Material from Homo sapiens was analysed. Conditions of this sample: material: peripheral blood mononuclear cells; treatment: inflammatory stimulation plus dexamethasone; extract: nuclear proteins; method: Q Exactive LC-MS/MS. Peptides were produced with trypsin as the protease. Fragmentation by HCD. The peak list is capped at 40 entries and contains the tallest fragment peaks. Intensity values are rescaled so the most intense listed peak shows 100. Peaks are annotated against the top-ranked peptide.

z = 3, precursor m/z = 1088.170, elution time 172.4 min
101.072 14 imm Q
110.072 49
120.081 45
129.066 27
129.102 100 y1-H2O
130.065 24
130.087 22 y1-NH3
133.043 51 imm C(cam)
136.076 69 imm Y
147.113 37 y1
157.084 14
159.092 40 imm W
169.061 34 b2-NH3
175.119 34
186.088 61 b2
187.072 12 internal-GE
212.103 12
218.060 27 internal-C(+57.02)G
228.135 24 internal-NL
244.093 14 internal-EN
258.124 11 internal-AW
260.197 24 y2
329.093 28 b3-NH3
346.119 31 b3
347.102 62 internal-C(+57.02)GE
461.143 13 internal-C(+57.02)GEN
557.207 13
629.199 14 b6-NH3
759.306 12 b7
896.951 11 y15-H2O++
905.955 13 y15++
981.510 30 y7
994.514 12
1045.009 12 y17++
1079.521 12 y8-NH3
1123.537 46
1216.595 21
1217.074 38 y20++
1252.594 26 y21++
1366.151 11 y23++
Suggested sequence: GQC(+57.02)GENLAWASYDQ(+0.98)TGKEVADRWYSEIK
P(correct): 80%
Other candidates: GQC(+57.02)GENLAWASYDQTGKEVADRWYSEIK via the M+1 peak (confidence 10%)
A deamidated peptide is hard to tell from a heavier isotope of the unmodified one.
From protein: Golgi-associated plant pathogenesis-related protein 1 (GLIPR2, Q9H4G4); Protein's organism: Homo sapiens